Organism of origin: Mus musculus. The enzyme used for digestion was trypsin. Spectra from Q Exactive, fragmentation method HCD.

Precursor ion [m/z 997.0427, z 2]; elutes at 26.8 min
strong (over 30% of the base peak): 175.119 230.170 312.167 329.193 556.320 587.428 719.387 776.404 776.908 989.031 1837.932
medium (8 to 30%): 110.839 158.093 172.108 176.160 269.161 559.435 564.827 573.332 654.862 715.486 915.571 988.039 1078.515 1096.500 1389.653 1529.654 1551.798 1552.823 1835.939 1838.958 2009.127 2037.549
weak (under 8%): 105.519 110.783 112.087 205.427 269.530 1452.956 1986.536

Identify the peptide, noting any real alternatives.
(tmt)-K(tmt)QAEETYENIPGR
Assignment confidence: 0.99
Alternatives: none found

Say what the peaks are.
y1: 175.119
y3: 329.193
y5: 556.320
y9: 1078.515
b1: 587.428
b2: 715.486
b4: 915.571
b6(2+): 573.332
b7(2+): 654.862
b8(2+): 719.387
b9: 1551.798
b9(2+): 776.404
y1-NH3: 158.093
y3-NH3: 312.167
a1: 559.435
parent-H2O(2+): 988.039
imm. R-NH3: 112.087
intact tag: 230.170
b9(2+) iso1: 776.908

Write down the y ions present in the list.
y1, y3, y5 and y9.

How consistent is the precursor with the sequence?
Taking 997.0414 as the calculated m/z, the error equals +1.3 ppm.